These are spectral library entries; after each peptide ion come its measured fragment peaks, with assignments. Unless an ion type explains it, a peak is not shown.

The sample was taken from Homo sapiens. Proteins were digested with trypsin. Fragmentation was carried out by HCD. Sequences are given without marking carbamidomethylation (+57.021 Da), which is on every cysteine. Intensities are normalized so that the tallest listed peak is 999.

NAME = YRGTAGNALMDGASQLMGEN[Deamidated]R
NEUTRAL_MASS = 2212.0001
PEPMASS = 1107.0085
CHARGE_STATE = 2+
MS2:
158.091[27] y1-NH3
175.119[399] y1
290.145[134] y2
303.145[54] b2-NH3
320.171[61] b2
459.182[36] y4-NH3
476.208[61] y4
590.222[33] y5-NH3
607.251[41] y5
703.308[25] b7-NH3
720.337[62] b7
791.377[30] b8
904.464[52] b9
935.421[39] y8
1025.482[30] y20++
1035.503[71] b10
1046.463[30] y10-NH3
1063.481[999] y10
1097.999[311] precursor-H2O++
1133.494[25] b11-NH3
1150.530[973] b11
1178.507[88] y11
1207.561[30] b12
1278.589[37] b13
1309.563[57] y12
1365.618[24] b14
1422.644[52] y13
1493.674[58] b15
1606.760[42] b16
1664.737[56] y16
1735.778[28] y17
1737.793[40] b17
1893.850[79] y19
1923.873[88] b19
2038.900[235] b20
Posterior probability: 99%